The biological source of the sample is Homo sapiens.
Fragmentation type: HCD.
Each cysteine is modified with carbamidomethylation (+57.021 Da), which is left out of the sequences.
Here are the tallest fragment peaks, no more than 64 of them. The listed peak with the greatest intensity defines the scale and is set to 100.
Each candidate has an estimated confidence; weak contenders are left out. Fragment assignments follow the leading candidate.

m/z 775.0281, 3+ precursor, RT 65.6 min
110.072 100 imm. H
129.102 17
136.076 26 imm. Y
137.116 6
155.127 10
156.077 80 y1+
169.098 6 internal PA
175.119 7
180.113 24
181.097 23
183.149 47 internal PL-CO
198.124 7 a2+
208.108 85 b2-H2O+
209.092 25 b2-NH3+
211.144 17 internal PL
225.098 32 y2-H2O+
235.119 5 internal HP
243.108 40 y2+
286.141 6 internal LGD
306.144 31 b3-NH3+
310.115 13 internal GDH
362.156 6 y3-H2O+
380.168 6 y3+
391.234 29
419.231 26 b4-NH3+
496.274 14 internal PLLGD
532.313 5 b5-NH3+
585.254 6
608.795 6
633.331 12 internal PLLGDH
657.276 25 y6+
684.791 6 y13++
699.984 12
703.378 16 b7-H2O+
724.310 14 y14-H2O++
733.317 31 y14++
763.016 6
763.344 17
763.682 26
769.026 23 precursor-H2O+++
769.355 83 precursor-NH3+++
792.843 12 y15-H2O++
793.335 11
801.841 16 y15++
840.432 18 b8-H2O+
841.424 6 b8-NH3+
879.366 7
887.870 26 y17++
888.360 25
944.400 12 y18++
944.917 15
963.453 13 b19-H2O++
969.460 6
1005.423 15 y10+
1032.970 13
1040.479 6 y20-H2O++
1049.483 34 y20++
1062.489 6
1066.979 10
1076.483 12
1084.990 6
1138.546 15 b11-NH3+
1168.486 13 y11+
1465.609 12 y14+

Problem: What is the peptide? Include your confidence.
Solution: QPPLLGDHPAEYGGPHGGYHSH (confidence 99%)

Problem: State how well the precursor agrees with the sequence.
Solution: By calculation the m/z is 775.0262, which means an error of +2.5 ppm.

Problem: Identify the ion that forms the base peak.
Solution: Peak at m/z 110.072, assigned imm. H: the immonium ion of histidine.

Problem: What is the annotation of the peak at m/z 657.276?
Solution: Ion y6+ is the peak at m/z 657.276: the last 6 residues (GGYHSH), charge 1+.

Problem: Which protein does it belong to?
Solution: Heterogeneous nuclear ribonucleoprotein L (HNRNPL, P14866), residues 306 to 327.